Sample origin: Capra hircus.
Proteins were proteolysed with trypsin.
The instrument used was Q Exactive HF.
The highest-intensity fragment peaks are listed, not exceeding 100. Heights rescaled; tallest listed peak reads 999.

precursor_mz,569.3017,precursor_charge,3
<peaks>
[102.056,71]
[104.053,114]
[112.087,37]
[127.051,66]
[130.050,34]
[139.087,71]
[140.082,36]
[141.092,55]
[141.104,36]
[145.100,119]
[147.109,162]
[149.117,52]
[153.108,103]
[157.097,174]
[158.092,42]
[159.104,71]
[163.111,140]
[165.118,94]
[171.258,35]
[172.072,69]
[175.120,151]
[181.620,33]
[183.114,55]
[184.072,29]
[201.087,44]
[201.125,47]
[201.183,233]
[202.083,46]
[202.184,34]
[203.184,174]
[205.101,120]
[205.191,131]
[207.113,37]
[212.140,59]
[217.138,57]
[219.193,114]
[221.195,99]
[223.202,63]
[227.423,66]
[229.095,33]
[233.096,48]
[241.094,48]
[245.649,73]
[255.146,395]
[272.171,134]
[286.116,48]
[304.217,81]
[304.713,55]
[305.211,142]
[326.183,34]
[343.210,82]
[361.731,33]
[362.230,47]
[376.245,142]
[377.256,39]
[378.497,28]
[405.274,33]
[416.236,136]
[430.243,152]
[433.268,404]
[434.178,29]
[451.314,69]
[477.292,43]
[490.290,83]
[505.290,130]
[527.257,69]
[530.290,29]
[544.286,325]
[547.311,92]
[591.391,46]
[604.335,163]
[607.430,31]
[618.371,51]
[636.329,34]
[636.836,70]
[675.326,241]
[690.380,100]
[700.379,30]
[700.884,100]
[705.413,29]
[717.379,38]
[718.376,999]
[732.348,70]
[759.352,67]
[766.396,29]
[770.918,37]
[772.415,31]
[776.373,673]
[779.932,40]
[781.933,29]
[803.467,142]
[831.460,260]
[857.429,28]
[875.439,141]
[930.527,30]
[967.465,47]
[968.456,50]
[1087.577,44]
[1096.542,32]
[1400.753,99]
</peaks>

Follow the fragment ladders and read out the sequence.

The neutral mass calculated from the precursor m/z 569.3017 and charge 3+ is 1704.883 Da.

y series, C-terminal residue first, counted from water plus a proton (19.018):
y1 175.120: +156.102 = R
y2 272.171: +97.051 = P
y3 343.210: +71.039 = A
y4 430.243: +87.033 = S
y5 544.286: +114.043 = N
y6 675.326: +131.040 = M
y7 776.373: +101.047 = T
y8 875.439: +99.066 = V
Subtracting the last y ion from MH+: 830.45 = residues not identified by this step

Take a proton (1.007) as the start and read the b series from the N-terminus:
b1 433.268: +432.261 = Q with the terminal +304.21
b2 490.290: +57.022 = G
b3 547.311: +57.021 = G
b4 604.335: +57.024 = G
b5 718.376: +114.041 = N
b6 831.460: +113.084 = L/I
b7 930.527: +99.067 = V

It matches [+304.2054]-QGGGNLVTMNSAPR, which is 1704.888 Da by calculation. Caveat: nothing in these steps tells L from I.

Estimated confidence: very high, 99%
Fragment assignments:
M immonium: 104.053
R-NH3 immonium: 112.087
y1-NH3: 158.092
int GN: 172.072
y1: 175.120
int VT-H2O: 183.114
int NS-H2O: 184.072
int VT: 201.125
int NS: 202.083
int TM-CO: 205.101
y4-NH3^2: 207.113
int TM: 233.096
y2-NH3: 255.146
y2: 272.171
int GGGN: 286.116
whole tag: 305.211
y3-NH3: 326.183
y3: 343.210
a1: 405.274
y4: 430.243
b1: 433.268
b2: 490.290
y5-NH3: 527.257
b3-NH3: 530.290
y5: 544.286
b3: 547.311
b4: 604.335
y6: 675.326
a5: 690.380
b5-H2O: 700.379
b5: 718.376
y7-NH3: 759.352
y7: 776.373
a6: 803.467
b6: 831.460
y8-H2O: 857.429
y8: 875.439
b7: 930.527